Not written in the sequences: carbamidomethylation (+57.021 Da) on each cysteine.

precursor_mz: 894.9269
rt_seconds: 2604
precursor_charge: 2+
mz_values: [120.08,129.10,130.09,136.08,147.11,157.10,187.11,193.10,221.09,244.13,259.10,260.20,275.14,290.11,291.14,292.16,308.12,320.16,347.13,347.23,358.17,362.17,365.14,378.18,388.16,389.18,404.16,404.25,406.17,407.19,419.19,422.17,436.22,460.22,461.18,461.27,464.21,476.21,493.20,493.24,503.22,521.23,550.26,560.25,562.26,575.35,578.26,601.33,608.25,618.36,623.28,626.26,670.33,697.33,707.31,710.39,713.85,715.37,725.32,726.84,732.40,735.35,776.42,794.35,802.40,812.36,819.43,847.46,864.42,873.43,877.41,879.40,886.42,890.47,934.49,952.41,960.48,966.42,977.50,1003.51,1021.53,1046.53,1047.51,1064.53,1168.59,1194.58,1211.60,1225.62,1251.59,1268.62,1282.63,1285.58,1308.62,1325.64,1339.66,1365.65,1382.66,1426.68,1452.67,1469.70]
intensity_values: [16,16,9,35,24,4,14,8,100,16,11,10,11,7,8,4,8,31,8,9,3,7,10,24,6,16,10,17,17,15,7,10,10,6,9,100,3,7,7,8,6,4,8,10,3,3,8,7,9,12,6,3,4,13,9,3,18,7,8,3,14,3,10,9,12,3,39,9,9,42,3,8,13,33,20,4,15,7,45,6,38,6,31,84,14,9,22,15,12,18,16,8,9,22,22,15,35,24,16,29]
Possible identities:
1. YGVSGGGFSSASNR[Deamidated]GGSIK - 99%
Modifications: citrullination on R14 | Precursor error: -2.6 ppm | Share of listed intensity explained: 70% | Protein match: Keratin, type II cytoskeletal 3 (KRT3, P12035) | Protein's organism: Homo sapiens | Precursor neutral mass: 1787.839 Da
Peak identities:
120.08 imm F
129.10 y1-H2O+
130.09 y1-NH3+
136.08 imm Y
147.11 y1+
157.10 internal GV
187.11 internal VS
193.10 a2+
221.09 b2+
244.13 internal GVS
259.10 internal SGGG
260.20 y2+
292.16 a3+
320.16 b3+
347.23 y3+
389.18 b4-H2O+
404.25 y4+
407.19 b4+
436.22 a5+
461.27 y5+
464.21 b5+
493.24 a6+
503.22 b6-H2O+
521.23 b6+
550.26 a7+
560.25 b7-H2O+
578.26 b7+
601.33 y6-NH3+
618.36 y6+
697.33 a8+
707.31 b8-H2O+
715.37 y7-NH3+
725.32 b8+
726.84 y16-NH3++
732.40 y7+
735.35 y16++
794.35 b9-H2O+
802.40 y8-NH3+
812.36 b9+
819.43 y8+
886.42 prec-NH3++
890.47 y9+
952.41 b11-H2O+
960.48 y10-NH3+
977.50 y10+
1046.53 y11-H2O+
1047.51 y11-NH3+
1064.53 y11+
1194.58 y12-NH3+
1211.60 y12+
1251.59 y13-NH3+
1268.62 y13+
1308.62 y14-NH3+
1325.64 y14+
1365.65 y15-NH3+
1382.66 y15+
1452.67 y16-NH3+
1469.70 y16+

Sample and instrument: Organism: Homo sapiens. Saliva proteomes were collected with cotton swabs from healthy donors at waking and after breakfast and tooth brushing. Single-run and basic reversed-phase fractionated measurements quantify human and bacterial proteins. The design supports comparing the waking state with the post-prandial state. Conditions of this sample: material: saliva; clinical group: healthy; fraction: 6. The enzyme used for digestion was trypsin. Acquired with HCD fragmentation.